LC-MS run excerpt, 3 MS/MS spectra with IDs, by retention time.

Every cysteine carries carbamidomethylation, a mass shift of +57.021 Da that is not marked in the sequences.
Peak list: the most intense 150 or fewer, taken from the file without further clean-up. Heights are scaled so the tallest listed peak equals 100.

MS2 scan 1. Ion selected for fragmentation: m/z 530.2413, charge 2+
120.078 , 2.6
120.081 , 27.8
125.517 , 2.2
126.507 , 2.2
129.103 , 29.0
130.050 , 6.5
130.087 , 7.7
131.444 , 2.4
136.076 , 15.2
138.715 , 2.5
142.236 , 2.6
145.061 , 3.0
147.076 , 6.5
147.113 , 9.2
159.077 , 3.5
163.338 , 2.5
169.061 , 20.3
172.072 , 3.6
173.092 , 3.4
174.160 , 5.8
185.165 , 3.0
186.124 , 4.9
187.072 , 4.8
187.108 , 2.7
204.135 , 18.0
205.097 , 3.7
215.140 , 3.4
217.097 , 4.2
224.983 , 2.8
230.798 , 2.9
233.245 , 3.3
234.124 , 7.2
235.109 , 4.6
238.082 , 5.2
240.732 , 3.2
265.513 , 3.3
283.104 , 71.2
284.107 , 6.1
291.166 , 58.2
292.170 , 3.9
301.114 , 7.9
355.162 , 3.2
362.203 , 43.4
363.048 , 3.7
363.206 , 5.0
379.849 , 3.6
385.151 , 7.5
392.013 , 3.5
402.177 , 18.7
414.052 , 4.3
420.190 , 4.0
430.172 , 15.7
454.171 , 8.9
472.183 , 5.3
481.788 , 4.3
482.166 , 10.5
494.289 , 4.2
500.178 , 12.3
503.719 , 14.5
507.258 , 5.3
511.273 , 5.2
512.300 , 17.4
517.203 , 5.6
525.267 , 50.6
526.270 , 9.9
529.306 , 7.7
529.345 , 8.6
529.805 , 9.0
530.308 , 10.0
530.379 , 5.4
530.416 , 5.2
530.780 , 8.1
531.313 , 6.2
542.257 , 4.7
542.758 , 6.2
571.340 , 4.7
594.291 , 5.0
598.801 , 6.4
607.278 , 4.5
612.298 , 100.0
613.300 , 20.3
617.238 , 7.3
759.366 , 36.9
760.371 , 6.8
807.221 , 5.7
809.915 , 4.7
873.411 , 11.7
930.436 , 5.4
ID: EGNFSYASGK
P(correct): 99%
Other candidates: n/a
Bond coverage: 9 of 9
Fragment matches: 147.113 y1; 204.135 y2; 291.166 y3; 362.203 y4; 525.267 y5; 612.298 y6; 759.366 y7; 873.411 y8; 930.436 y9; 187.072 b2; 301.114 b3; 129.103 y1-H2O; 130.087 y1-NH3; 186.124 y2-H2O; 187.108 y2-NH3; 507.258 y5-H2O; 594.291 y6-H2O; 169.061 b2-H2O; 283.104 b3-H2O; 430.172 b4-H2O; 517.203 b5-H2O; 159.077 a2; 145.061 internal SG; 172.072 internal GN; 217.097 internal FS-H2O; 235.109 internal FS; 120.081 immonium F; 136.076 immonium Y; 284.107 b3-H2O M+1; 292.170 y3 M+1; 363.206 y4 M+1; 526.270 y5 M+1; 613.300 y6 M+1; 760.371 y7 M+1

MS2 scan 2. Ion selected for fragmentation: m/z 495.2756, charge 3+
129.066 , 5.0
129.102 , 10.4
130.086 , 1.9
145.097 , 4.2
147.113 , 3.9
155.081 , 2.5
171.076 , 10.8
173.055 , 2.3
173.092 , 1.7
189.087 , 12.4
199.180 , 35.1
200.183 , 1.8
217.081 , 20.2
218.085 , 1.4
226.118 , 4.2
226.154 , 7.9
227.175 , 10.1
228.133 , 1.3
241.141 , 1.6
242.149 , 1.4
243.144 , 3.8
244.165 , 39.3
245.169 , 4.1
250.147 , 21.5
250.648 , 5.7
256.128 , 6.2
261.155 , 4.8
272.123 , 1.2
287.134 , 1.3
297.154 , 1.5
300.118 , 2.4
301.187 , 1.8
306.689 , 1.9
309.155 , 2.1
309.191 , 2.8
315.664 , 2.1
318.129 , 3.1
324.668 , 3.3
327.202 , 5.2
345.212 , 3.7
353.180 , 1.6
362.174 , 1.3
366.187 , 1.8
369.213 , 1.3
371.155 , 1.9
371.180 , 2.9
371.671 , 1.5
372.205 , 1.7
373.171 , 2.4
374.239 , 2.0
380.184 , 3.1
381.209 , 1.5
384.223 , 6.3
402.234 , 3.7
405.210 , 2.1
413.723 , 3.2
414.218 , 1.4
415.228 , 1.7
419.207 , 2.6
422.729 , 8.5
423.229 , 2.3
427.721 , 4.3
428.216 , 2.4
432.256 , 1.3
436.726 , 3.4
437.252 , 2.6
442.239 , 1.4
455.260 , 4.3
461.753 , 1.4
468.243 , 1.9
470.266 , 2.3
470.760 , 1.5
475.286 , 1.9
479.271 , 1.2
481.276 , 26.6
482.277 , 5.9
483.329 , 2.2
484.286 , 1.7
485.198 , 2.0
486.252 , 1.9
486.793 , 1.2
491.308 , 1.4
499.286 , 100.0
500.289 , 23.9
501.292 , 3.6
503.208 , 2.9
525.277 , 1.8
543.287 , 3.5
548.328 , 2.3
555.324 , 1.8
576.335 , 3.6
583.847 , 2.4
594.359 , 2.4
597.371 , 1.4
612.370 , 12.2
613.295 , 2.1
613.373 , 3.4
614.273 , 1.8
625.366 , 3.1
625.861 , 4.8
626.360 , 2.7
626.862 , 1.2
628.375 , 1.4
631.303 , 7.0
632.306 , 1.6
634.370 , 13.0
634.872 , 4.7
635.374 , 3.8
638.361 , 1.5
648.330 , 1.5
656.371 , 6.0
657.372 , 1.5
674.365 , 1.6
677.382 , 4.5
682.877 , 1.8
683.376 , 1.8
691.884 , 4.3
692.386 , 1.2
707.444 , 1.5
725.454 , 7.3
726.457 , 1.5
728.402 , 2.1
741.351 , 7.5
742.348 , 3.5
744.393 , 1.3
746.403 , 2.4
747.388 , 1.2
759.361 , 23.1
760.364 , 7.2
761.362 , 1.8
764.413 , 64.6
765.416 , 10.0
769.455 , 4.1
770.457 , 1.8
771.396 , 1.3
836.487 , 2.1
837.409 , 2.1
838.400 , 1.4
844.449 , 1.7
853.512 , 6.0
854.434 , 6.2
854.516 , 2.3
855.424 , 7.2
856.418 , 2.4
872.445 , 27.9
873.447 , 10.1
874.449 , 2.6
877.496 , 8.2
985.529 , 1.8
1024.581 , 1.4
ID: TDTANKQLLPGTPK
P(correct): 99%
Other candidates: n/a
Bond coverage: 13 of 13
Fragment matches: 147.113 y1; 244.165 y2; 345.212 y3; 402.234 y4; 499.286 y5; 250.147 y5²⁺; 612.370 y6; 306.689 y6²⁺; 725.454 y7; 853.512 y8; 491.308 y9²⁺; 548.328 y10²⁺; 583.847 y11²⁺; 634.370 y12²⁺; 691.884 y13²⁺; 217.081 b2; 318.129 b3; 503.208 b5; 631.303 b6; 759.361 b7; 380.184 b7²⁺; 872.445 b8; 436.726 b8²⁺; 985.529 b9; 129.102 y1-H2O; 130.086 y1-NH3; 226.154 y2-H2O; 327.202 y3-H2O; 384.223 y4-H2O; 481.276 y5-H2O; 241.141 y5-H2O²⁺; 594.359 y6-H2O; 707.444 y7-H2O; 836.487 y8-NH3; 625.366 y12-H2O²⁺; 625.861 y12-NH3²⁺; 682.877 y13-H2O²⁺; 300.118 b3-H2O; 371.155 b4-H2O; 485.198 b5-H2O; 613.295 b6-H2O; 614.273 b6-NH3; 741.351 b7-H2O; 371.180 b7-H2O²⁺; 371.671 b7-NH3²⁺; 854.434 b8-H2O; 855.424 b8-NH3; 427.721 b8-H2O²⁺; 428.216 b8-NH3²⁺; 189.087 a2; 844.449 a8; 145.097 internal TA-CO; 155.081 internal PG; 173.092 internal TA; 242.149 internal QL; 243.144 internal NK; 256.128 internal PGT; 287.134 internal TAN; 353.180 internal PGTP; 369.213 internal LPGT; 415.228 internal TANK; 442.239 internal ANKQ; 483.329 internal KQLL; 484.286 internal NKQL; 218.085 b2 M+1; 245.169 y2 M+1; 250.648 y5²⁺ M+1; 482.277 y5-H2O M+1; 500.289 y5 M+1; 501.292 y5 M+2; 613.373 y6 M+1; 626.360 y12-NH3²⁺ M+1; 626.862 y12-NH3²⁺ M+2; 632.306 b6 M+1; 634.872 y12²⁺ M+1; 635.374 y12²⁺ M+2; 683.376 y13-H2O²⁺ M+1; 692.386 y13²⁺ M+1; 726.457 y7 M+1; 742.348 b7-H2O M+1; 760.364 b7 M+1; 761.362 b7 M+2; 854.516 y8 M+1; 873.447 b8 M+1; 874.449 b8 M+2
Further peaks fit a co-eluting peptide: IISTTTLNK, 2+, precursor 495.80. Ions: 227.175 b2; 261.155 y2; 374.239 y3; 475.286 y4; 576.335 y5; 677.382 y6; 764.413 y7; 877.496 y8

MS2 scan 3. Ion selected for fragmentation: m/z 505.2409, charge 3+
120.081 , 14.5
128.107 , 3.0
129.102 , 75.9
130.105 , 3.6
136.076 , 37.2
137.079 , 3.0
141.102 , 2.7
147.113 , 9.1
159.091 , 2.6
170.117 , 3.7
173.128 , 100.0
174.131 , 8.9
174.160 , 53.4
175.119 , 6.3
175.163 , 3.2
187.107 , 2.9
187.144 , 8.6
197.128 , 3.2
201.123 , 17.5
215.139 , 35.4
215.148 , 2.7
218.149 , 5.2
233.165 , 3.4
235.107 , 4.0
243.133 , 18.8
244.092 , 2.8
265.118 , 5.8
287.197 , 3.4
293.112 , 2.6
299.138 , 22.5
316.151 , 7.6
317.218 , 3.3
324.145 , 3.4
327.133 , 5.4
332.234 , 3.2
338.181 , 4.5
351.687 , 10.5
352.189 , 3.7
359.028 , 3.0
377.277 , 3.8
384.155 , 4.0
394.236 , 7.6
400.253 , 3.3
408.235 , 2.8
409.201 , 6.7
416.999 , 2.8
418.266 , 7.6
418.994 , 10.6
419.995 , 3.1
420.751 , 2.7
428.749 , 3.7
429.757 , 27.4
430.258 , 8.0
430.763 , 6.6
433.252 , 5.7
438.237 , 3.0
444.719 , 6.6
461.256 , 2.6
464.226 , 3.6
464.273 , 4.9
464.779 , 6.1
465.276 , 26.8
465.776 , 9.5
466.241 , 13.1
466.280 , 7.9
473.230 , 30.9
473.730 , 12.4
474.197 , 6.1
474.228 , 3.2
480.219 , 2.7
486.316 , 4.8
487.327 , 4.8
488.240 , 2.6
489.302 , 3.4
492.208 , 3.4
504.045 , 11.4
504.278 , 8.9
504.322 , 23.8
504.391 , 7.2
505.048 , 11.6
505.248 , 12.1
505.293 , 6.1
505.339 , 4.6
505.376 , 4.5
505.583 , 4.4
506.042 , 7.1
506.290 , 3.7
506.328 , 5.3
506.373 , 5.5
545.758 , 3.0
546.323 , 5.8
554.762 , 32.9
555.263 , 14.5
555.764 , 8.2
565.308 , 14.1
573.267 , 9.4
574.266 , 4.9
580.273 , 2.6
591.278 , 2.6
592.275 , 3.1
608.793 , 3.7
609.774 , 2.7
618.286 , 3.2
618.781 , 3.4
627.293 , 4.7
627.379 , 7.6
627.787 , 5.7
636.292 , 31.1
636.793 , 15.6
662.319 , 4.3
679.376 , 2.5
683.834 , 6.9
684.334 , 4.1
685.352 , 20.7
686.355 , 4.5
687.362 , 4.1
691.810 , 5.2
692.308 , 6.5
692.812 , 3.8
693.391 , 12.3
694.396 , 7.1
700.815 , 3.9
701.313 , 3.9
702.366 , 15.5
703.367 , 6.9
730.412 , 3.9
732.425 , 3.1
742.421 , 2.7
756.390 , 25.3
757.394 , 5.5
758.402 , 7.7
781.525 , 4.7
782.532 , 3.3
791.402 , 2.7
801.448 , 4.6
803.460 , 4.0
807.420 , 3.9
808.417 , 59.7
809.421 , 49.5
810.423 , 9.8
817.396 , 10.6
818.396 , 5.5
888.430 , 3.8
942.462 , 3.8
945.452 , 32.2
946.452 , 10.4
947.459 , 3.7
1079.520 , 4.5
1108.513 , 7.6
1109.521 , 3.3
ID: LEYYGADHVQYR
P(correct): 99%
Other candidates: n/a
Bond coverage: 11 of 11
Fragment matches: 175.119 y1; 338.181 y2; 466.241 y3; 565.308 y4; 702.366 y5; 351.687 y5²⁺; 817.396 y6; 409.201 y6²⁺; 888.430 y7; 444.719 y7²⁺; 945.452 y8; 473.230 y8²⁺; 1108.513 y9; 554.762 y9²⁺; 636.292 y10²⁺; 700.815 y11²⁺; 243.133 b2; 464.226 y8-H2O²⁺; 545.758 y9-H2O²⁺; 627.293 y10-H2O²⁺; 691.810 y11-H2O²⁺; 215.139 a2; 244.092 internal GAD; 384.155 internal YYG; 480.219 internal DHVQ; 136.076 immonium Y; 137.079 immonium Y M+1; 352.189 y5²⁺ M+1; 473.730 y8²⁺ M+1; 474.228 y8²⁺ M+2; 555.263 y9²⁺ M+1; 555.764 y9²⁺ M+2; 636.793 y10²⁺ M+1; 692.308 y11-H2O²⁺ M+1; 692.812 y11-H2O²⁺ M+2; 701.313 y11²⁺ M+1; 703.367 y5 M+1; 818.396 y6 M+1; 946.452 y8 M+1; 947.459 y8 M+2; 1109.521 y9 M+1

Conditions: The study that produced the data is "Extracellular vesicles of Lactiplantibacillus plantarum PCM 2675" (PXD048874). Proteins carried in extracellular vesicles of the probiotic Lactiplantibacillus plantarum PCM 2675 were identified by shotgun proteomics. Vesicles were isolated from cells grown on MRS agar, and two biological replicates were analysed; there is no comparison group in this dataset. Conditions of this sample: organism: Lactiplantibacillus plantarum; strain: PCM 2675; material: extracellular vesicles; medium: MRS agar. Digestion of the proteins employed trypsin. Data were collected on Q Exactive HF.